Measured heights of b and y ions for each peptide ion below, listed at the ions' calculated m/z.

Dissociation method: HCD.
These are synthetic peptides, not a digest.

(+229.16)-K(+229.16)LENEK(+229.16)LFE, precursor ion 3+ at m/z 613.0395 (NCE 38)
148.06 9 = y_1,
294.22 58 = b_1 2+,
295.13 24 = y_2,
350.76 33 = b_2 2+,
408.21 1 = y_3,
415.28 100 = b_3 2+,
472.30 30 = b_4 2+,
536.82 57 = b_5 2+,
587.43 15 = b_1,
700.51 4 = b_2,
715.45 24 = b_6 2+,
765.47 25 = y_4,
771.99 10 = b_7 2+,
829.55 6 = b_3,
894.51 10 = y_5,
943.60 4 = b_4,
1008.56 24 = y_6,
1072.64 9 = b_5,
1137.60 10 = y_7,
1250.68 10 = y_8

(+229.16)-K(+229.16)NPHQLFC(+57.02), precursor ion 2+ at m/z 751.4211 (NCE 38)
179.05 20 = y_1,
326.12 10 = y_2,
468.29 73 = b_4 2+,
532.32 100 = b_5 2+,
587.43 13 = b_1,
588.87 29 = b_6 2+,
662.40 7 = b_7 2+,
701.47 18 = b_2,
704.32 4 = y_5,
801.37 4 = y_6,
935.58 8 = b_4,
1063.64 2 = b_5

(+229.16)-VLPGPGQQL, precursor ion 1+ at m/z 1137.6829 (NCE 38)
260.16 4 = y_2,
329.24 100 = b_1,
388.22 1 = y_3,
442.32 58 = b_2,
539.38 3 = b_3,
542.29 18 = y_5,
596.40 9 = b_4,
599.31 6 = y_6,
696.37 26 = y_7,
750.47 2 = b_6,
809.45 3 = y_8,
878.53 2 = b_7

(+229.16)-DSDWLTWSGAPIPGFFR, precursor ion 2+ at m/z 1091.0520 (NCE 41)
175.12 18 = y_1,
322.19 4 = y_2,
345.20 20 = b_1,
432.23 9 = b_2,
547.26 100 = b_3,
623.33 20 = y_5,
733.34 25 = b_4,
833.47 8 = y_7,
846.42 17 = b_5,
904.50 2 = y_8,
947.47 11 = b_6,
961.53 5 = y_9,
1048.56 7 = y_10,
1234.64 5 = y_11,
1335.68 5 = y_12,
1348.64 2 = b_10

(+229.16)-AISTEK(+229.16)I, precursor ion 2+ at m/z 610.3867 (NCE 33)
301.21 100 = b_1,
414.29 60 = b_2,
489.36 43 = y_2,
501.32 24 = b_3,
544.84 63 = b_6 2+,
618.40 12 = y_3,
719.45 31 = y_4,
731.41 45 = b_5,
806.48 81 = y_5,
919.57 58 = y_6

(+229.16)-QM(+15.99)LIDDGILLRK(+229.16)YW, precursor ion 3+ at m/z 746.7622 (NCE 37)
358.23 7 = b_1,
441.26 2 = y_4 2+,
505.26 1 = b_2,
554.35 3 = y_6 2+,
618.35 1 = b_3,
639.40 35 = y_8 2+,
696.91 15 = y_9 2+,
725.42 100 = y_3,
754.43 1 = y_10 2+,
846.46 1 = b_5,
867.51 2 = y_12 2+,
961.49 2 = b_6,
1018.51 1 = b_7

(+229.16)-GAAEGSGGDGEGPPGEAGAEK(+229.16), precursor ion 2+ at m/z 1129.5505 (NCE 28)
287.19 3 = b_1,
358.23 9 = b_2,
376.28 28 = y_1,
429.27 11 = b_3,
505.32 11 = y_2,
558.31 26 = b_4,
576.36 5 = y_3,
615.33 7 = b_5,
633.38 17 = y_4,
702.36 11 = b_6,
704.41 25 = y_5,
759.38 7 = b_7,
816.40 5 = b_8,
833.46 3 = y_6,
890.48 4 = y_7,
931.43 100 = b_9,
950.94 2 = y_19 2+,
987.53 10 = y_8,
988.45 5 = b_10,
1084.58 28 = y_9,
1117.50 39 = b_11,
1141.61 46 = y_10,
1174.52 27 = b_12,
1270.65 3 = y_11,
1271.57 5 = b_13,
1327.67 68 = y_12,
1425.64 2 = b_15,
1442.70 3 = y_13,
1499.72 2 = y_14,
1554.69 8 = b_16,
1625.72 3 = b_17,
1643.77 2 = y_16,
1682.75 2 = b_18,
1700.79 4 = y_17,
1882.83 3 = b_20,
1900.87 2 = y_19

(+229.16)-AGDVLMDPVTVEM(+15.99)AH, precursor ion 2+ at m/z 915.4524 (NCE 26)
156.08 53 = y_1,
227.11 22 = y_2,
301.21 5 = b_1,
358.23 1 = b_2,
374.15 16 = y_3,
473.26 28 = b_3,
503.19 18 = y_4,
572.32 10 = b_4,
602.26 7 = y_5,
685.41 12 = b_5,
703.31 13 = y_6,
802.38 2 = y_7,
816.45 15 = b_6,
899.43 43 = y_8,
931.48 100 = b_7,
1014.46 3 = y_9,
1028.53 2 = b_8,
1127.60 18 = b_9,
1145.50 2 = y_10,
1228.64 8 = b_10,
1258.58 1 = y_11,
1327.71 8 = b_11,
1357.65 4 = y_12,
1456.76 8 = b_12,
1603.79 4 = b_13,
1674.83 8 = b_14

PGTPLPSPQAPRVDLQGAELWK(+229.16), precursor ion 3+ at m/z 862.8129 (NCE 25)
256.13 8 = b_3,
376.28 8 = y_1,
466.27 17 = b_5,
856.49 17 = y_13 2+,
969.04 17 = y_15 2+,
1061.09 100 = y_17 2+,
1166.15 25 = y_19 2+

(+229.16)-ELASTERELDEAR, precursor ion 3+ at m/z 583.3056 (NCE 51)
175.12 99 = y_1,
246.16 90 = y_2,
359.21 100 = b_1,
375.20 48 = y_3,
444.73 2 = y_7 2+,
472.30 74 = b_2,
490.23 13 = y_4,
508.78 6 = b_7 2+,
543.33 52 = b_3,
573.30 3 = b_8 2+,
603.31 14 = y_5,
629.85 1 = b_9 2+,
630.37 22 = b_4,
687.36 8 = b_10 2+,
731.41 6 = b_5,
732.35 11 = y_6,
787.40 3 = b_12 2+,
860.46 6 = b_6

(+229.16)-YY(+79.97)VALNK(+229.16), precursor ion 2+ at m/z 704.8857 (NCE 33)
376.28 98 = y_1,
393.23 87 = b_1,
490.32 100 = y_2,
603.40 68 = y_3,
636.26 72 = b_2,
674.44 95 = y_4,
735.33 70 = b_3,
773.51 43 = y_5,
806.37 64 = b_4,
919.45 56 = b_5,
1016.54 37 = y_6,
1033.50 38 = b_6

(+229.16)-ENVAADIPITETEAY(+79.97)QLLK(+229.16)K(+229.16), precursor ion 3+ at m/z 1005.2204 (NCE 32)
359.21 17 = b_1,
367.27 13 = y_2 2+,
376.28 57 = y_1,
423.81 11 = y_3 2+,
473.26 14 = b_2,
480.35 10 = y_4 2+,
572.32 27 = b_3,
643.36 23 = b_4,
665.90 10 = y_6 2+,
701.42 23 = y_7 2+,
714.40 13 = b_5,
733.53 17 = y_2,
765.94 5 = y_8 2+,
816.46 20 = y_9 2+,
829.43 94 = b_6,
846.62 15 = y_3,
880.98 4 = y_10 2+,
931.51 16 = y_11 2+,
942.51 100 = b_7,
959.70 11 = y_4,
1036.58 59 = y_13 2+,
1039.56 5 = b_8,
1087.76 10 = y_5,
1093.12 23 = y_14 2+,
1150.63 6 = y_15 2+,
1152.65 12 = b_9,
1186.15 8 = y_16 2+,
1221.67 10 = y_17 2+,
1319.69 12 = b_19 2+,
1330.79 7 = y_6,
1382.74 5 = b_11,
1401.83 7 = y_7